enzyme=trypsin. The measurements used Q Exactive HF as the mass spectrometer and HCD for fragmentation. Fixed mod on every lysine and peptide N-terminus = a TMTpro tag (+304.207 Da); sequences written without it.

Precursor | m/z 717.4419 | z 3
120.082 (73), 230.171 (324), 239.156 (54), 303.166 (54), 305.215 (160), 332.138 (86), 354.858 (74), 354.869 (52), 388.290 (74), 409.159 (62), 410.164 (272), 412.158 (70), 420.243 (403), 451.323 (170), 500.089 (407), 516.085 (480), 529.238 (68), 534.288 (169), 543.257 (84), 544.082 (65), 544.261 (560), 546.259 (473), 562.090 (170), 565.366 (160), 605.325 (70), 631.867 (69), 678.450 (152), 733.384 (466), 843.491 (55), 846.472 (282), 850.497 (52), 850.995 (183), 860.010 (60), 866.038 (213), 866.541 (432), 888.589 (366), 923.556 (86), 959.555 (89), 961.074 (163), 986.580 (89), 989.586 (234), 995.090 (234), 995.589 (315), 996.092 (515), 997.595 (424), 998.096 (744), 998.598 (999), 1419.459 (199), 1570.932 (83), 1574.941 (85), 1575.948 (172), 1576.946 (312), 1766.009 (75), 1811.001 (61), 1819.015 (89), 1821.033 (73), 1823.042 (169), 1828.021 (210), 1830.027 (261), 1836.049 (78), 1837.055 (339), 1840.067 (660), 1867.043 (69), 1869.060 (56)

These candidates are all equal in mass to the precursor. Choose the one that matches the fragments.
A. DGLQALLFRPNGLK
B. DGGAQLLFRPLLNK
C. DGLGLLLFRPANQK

B

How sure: 0.99
What each peak is:
m/z 120.082: immonium F
m/z 305.215: cleaved tag
m/z 420.243: b1
m/z 451.323: y1
m/z 534.288: b3
m/z 565.366: y2
m/z 605.325: b4
m/z 631.867: b9++
m/z 678.450: y3
m/z 733.384: b5
m/z 846.472: b6
m/z 850.497: b13++
m/z 866.038: y13++
m/z 866.541: y13++ M+1
m/z 888.589: y5
m/z 959.555: b7